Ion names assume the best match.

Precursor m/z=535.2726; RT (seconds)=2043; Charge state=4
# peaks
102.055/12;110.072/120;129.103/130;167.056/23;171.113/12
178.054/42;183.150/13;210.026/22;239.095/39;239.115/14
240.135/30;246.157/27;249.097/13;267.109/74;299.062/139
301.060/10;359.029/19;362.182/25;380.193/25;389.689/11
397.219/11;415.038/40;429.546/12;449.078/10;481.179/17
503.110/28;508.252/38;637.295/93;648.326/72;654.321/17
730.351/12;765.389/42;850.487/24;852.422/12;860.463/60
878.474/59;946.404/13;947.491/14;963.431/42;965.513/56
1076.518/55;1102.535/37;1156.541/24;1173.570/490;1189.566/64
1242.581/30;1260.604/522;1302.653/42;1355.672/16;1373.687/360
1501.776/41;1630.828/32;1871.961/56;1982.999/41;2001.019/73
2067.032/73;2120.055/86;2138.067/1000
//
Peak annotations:
ion	m/z
y2	246.16
y5	648.33
y8	963.43
y9	1076.52
y10	1173.57
y11	1260.60
y12	1373.69
y13	1501.78
y14	1630.83
y16	1871.96
y17	2001.02
b2	267.11
b3	380.19
b4	508.25
b5	637.30
b6	765.39
b7	878.47
b8	965.51
y8-NH3	946.40
y10-NH3	1156.54
y11-H2O	1242.58
y12-H2O	1355.67
y17-H2O	1983.00
b2-H2O	249.10
b3-H2O	362.18
b7-H2O	860.46
b8-H2O	947.49
a2	239.12
precursor	2138.07
int(LG)	171.11
E immonium	102.06
H immonium	110.07
Best match: HELQEKLSPLGEEMRDRA
Confidence: 0.99
Modified residues: none
Precursor error: +1.3 ppm
Intensity explained: 79%
Cleavages seen: 12 of 17
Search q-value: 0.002
From protein: Apolipoprotein A-I (APOA1, P02647)
Organism: Homo sapiens
Neutral mass: 2137.061 Da

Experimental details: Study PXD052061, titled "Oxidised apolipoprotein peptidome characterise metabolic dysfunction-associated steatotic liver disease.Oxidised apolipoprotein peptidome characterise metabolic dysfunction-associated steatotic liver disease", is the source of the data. The sample originates from Homo sapiens. The sample: material: serum. Measurement was carried out with no protease digestion. What were the spectra measured on? Q Exactive.